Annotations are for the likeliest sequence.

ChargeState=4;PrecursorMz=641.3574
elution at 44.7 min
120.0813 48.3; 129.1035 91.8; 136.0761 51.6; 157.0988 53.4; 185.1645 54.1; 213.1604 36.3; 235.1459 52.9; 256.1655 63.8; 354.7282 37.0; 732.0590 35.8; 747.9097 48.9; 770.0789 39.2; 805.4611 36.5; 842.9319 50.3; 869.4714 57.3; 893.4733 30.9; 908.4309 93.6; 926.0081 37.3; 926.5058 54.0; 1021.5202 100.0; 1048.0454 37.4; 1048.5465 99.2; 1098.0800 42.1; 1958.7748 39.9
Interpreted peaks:
747.9097	y12²⁺
869.4714	y14²⁺
926.0081	y15²⁺
1048.0454	y17²⁺
732.0590	y18³⁺
157.0988	b2
256.1655	b3
129.1035	a2
136.0761	imm Y
926.5058	y15²⁺ isotope
Best candidate: GVVLVDEIENGLHHSVLYKVWR
ID confidence: 90%
Modified residues: none
Elemental formula: C118H184N32O32
Calculated mass: 2561.3754 Da
Bond coverage: 7 of 21
Neutral mass: 2561.400 Da
Residues the ladder does not order: G1-V2, D6-E7, E9-N10, G11-R22

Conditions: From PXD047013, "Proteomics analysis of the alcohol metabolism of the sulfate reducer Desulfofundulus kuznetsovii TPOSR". The analysed material came from Desulfofundulus sp. TPOSR. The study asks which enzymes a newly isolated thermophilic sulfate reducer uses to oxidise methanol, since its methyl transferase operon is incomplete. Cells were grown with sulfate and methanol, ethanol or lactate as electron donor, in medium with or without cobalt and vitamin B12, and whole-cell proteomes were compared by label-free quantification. The sample: strain: TPOSR (DSM 110707); genome: GCF_011393055.1; material: cells; treatment: lactate (20 mM) as electron donor; time: mid-exponential phase. Protein digestion was performed with trypsin. The measurements used Orbitrap Exploris 480 as the mass spectrometer and HCD for fragmentation.